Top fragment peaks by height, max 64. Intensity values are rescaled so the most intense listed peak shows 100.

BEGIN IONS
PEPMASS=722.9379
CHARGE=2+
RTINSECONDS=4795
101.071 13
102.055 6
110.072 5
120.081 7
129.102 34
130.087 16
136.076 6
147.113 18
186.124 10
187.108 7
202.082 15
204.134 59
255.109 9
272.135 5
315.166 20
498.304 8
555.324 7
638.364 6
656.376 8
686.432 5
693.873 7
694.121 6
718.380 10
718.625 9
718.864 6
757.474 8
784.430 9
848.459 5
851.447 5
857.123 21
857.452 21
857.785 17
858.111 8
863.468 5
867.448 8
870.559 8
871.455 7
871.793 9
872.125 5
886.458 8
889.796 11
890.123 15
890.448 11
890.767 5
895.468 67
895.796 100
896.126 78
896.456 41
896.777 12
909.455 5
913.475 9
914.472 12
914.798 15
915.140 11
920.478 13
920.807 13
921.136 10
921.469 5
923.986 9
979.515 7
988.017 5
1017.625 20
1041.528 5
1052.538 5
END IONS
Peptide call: SNLIFLAGNRVLK
Assignment confidence: good, 90%
Mods: none
Molecular formula: C66H113N19O17
Theoretical neutral mass: 1443.8562 Da
Share of listed intensity explained: 17%
Cleavages seen: 7 of 12
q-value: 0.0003
Measured neutral mass: 1443.861 Da
Peak assignments: 120.08 -> F immonium, 129.10 -> y1-H2O, 130.09 -> y1-NH3, 147.11 -> y1, 202.08 -> b2, 315.17 -> b3, 686.43 -> y6, 757.47 -> y7, 870.56 -> y8, 913.48 -> b9-NH3, 1017.63 -> y9

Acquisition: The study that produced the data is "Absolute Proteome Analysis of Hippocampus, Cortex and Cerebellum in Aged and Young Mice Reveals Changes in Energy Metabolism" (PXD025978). Source organism: Mus musculus. Sample conditions: strain: C57BL/10J; extract: SDS lysate, MED FASP LysC and trypsin digest. Digestion protease: trypsin. Fragment spectra were generated by HCD and measured on Q Exactive HF.